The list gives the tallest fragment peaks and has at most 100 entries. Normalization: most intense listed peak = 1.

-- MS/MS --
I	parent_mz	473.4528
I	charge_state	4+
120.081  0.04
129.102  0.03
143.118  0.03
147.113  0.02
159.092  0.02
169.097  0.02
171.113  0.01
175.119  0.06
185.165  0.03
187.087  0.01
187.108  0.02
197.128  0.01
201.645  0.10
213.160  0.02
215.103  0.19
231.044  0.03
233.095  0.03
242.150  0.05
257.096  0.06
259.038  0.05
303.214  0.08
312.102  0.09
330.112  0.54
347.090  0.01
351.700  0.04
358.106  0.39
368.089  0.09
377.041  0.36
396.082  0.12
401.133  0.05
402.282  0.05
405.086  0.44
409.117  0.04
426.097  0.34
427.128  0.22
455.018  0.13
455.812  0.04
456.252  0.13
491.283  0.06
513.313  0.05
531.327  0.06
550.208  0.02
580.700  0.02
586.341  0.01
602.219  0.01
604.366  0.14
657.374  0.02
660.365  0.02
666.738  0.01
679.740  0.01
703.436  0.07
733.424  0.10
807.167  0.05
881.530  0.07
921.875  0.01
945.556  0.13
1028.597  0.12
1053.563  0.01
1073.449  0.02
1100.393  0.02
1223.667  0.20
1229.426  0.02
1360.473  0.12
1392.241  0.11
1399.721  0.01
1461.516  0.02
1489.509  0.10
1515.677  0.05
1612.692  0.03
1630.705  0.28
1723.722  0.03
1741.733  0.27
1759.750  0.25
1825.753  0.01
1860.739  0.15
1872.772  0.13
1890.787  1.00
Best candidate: MEDSVGC[Carbamidomethyl]LETAEEVKR with a calcium ion in place of two protons (+37.947 Da) (unlocalised) [90%]
From protein: Myosin-9 (MYH9, P35579)
Residues: 1373-1388
Protein's organism: Homo sapiens
Observed mass: 1889.782 Da
What each peak is: 1890.787 precursor, 358.106 b3-H2O, 1630.705 y14, 1741.733 y15-H2O, 1759.750 y15, 1360.473 b12, 201.645 y3²⁺, 1489.509 b13, 303.214 y2, 175.119 y1, 531.327 y4, 1515.677 y13, 513.313 y4-H2O, 402.282 y3, 233.095 a2, 1612.692 y14-H2O, 1461.516 a13, 660.365 y5

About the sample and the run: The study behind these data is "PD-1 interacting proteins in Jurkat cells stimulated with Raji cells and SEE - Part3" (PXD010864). This one is from Homo sapiens. Sample details: strain: Jurkat T cells with Raji B cells; material: cell lysate; extract: Strep-Tactin affinity purification of PD-1 complexes. Digestion: trypsin. Run on Orbitrap Fusion Lumos. Multiply charged fragments may be listed at their singly charged m/z, since the data were charge-deconvoluted.